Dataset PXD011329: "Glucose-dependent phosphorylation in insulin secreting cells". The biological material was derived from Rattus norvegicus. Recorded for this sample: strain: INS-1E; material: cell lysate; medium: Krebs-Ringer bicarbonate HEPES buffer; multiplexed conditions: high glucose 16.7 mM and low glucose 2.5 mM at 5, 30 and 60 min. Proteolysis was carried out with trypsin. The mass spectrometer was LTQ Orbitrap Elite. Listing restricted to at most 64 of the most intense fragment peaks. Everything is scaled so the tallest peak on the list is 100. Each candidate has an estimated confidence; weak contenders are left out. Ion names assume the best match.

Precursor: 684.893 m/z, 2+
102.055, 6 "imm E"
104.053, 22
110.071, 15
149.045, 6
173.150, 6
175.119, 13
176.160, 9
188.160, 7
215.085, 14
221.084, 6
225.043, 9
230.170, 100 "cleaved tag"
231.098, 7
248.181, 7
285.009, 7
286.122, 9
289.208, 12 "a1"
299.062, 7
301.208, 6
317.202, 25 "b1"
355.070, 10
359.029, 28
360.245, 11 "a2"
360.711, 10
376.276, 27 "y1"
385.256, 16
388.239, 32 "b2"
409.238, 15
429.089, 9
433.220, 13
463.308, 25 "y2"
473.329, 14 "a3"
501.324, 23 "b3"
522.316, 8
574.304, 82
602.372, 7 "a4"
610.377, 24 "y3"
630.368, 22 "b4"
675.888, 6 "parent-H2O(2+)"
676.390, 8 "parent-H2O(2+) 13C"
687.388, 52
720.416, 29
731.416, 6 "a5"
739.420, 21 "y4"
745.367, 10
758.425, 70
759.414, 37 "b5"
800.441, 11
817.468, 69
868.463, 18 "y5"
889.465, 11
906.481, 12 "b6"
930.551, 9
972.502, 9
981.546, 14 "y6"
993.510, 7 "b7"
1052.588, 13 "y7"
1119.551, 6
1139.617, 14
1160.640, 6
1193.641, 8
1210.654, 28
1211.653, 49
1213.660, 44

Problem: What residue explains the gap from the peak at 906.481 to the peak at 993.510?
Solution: The two peaks differ by 87.029; this matches serine (S), residue mass 87.032.

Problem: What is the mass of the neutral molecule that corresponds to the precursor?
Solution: Applying (m/z − 1.00728) × 2 yields 1367.771 Da.

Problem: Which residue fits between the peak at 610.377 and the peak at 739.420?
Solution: Observed 129.043, residue mass 129.043, matched to glutamate (E).

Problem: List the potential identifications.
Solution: (+229.16)-SALEEFSK(+229.16) [confident, 99%]

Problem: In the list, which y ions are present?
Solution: y1, y2, y3, y4, y5, y6 and y7.

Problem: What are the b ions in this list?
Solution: b1, b2, b3, b4, b5, b6 and b7.